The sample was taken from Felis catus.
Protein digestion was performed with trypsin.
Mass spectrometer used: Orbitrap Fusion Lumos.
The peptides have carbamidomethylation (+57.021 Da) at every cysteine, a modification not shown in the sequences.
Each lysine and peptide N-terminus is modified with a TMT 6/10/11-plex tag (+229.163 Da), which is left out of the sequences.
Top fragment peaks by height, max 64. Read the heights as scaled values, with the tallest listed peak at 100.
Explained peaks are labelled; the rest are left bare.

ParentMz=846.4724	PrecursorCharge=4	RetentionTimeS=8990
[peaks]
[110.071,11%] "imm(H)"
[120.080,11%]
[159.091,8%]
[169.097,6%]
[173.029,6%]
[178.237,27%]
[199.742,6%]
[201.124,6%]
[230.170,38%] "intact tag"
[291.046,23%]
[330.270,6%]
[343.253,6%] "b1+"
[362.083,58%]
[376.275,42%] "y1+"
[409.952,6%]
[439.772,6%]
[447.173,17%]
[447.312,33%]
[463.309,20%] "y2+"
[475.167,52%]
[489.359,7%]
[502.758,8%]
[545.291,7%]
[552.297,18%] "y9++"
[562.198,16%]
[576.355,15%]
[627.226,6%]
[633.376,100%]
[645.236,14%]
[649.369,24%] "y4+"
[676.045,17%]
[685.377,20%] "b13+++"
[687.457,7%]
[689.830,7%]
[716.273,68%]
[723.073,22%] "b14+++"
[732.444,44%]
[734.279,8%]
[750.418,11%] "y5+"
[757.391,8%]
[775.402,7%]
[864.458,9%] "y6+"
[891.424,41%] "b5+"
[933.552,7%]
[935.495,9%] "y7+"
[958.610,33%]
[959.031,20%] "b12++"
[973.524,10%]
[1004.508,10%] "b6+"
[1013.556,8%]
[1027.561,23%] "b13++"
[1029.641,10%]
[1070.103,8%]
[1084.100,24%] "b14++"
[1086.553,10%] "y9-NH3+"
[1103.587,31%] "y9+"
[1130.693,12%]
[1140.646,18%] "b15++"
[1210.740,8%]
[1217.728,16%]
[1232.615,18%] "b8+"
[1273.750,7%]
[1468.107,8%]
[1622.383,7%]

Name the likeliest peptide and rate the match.
LICCDILDVLDKHLIPAANTGESK (confident)

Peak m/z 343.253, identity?
The ion observed at m/z 343.253 is b1+. It represents the first residue (L), charge 1+.